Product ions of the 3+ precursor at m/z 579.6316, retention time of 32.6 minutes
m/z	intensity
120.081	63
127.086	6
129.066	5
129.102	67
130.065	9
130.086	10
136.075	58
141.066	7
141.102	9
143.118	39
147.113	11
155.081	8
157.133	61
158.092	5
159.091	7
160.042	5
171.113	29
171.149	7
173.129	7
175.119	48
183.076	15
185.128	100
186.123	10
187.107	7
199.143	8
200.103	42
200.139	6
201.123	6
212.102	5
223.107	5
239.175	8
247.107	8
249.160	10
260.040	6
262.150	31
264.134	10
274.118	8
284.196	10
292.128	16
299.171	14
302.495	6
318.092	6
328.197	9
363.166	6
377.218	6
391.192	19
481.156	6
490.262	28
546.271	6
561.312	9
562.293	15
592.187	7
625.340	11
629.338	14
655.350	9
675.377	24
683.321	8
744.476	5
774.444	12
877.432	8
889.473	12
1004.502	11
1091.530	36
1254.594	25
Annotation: 175.119 is y1, 262.150 is y2, 391.192 is y3, 490.262 is y4, 675.377 is y5, 774.444 is y6, 889.473 is y7, 1004.502 is y8, 1091.530 is y9, 546.271 is y9^2+, 1254.594 is y10, 185.128 is b2, 284.196 is b3, 158.092 is y1-NH3, 683.321 is y11-NH3^2+, 157.133 is a2, 143.118 is int(AV-CO), 171.113 is int(AV), 200.103 is int(AQ), 264.134 is int(QY-CO), 292.128 is int(QY), 299.171 is int(VAQ), 318.092 is int(SDD), 363.166 is int(AQY), 481.156 is int(YSDD), 136.075 is Imm-Y
Candidates:
  IAVAQYSDDVK(cam)VESR [90%]
Formula: C74H121N21O27
Theoretical neutral mass: 1735.8741 Da
Mass error: -0.6 ppm
Bonds covered: 12 of 14
From protein: Collagen alpha-3(VI) chain (COL6A3, P12111)
Residues: 875-889
Taxon: Homo sapiens
Order taken from the database: I1-A2, A4-Q5

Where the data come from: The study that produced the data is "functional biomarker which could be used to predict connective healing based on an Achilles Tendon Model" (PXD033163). The sample comes from Homo sapiens. Sample details: material: Achilles tendon biopsy; clinical group: acute Achilles tendon rupture; method: C18 nanoLC, Q Exactive HF, data-dependent HCD. Protease: trypsin. The data were collected using HCD fragmentation.